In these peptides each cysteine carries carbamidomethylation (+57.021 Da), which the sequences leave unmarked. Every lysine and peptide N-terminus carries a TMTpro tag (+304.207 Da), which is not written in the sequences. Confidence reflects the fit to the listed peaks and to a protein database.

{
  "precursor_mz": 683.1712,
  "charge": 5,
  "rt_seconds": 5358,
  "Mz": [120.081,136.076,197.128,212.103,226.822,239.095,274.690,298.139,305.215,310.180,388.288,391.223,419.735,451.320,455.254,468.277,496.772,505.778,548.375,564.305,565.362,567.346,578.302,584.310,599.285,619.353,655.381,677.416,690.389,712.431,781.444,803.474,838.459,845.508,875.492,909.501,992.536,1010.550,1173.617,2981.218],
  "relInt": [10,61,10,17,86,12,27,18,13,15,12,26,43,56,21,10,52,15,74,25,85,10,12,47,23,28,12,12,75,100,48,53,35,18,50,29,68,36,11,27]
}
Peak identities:
y1 +K: 451.32
y2 +P: 548.38
y2++: 274.69
y3 +E: 677.42
y5 +PA: 845.51
b2 +WQ: 619.35
b3 +A: 690.39
b4 +L: 803.47
internal PAE: 298.14
internal PMLEQ: 599.29
intact tag: 305.22
Putative peptide: WQALPMLEQPVAAGEMSPVINPAEPK (90%)
Mods: only the fixed ones
Formula: C142[13C]14H249N33[15N]4O43S2
Monoisotopic mass: 3410.8228 Da
Share of listed intensity explained: 29%
Cleavages seen: 7 of 25
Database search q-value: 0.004
Order not shown by the fragments: W1-Q2, P5-N21, P22-A23
Looks chimeric with: YVDVGATYYFNK/3 at m/z 683.37, with y2 565.36, b2 567.35, y3 712.43, b4 781.44, b5 838.46, y4 875.49, b6 909.50, b7 1010.55, b8 1173.62

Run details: Peptides were produced with trypsin as the protease. Recorded on Orbitrap Fusion Lumos.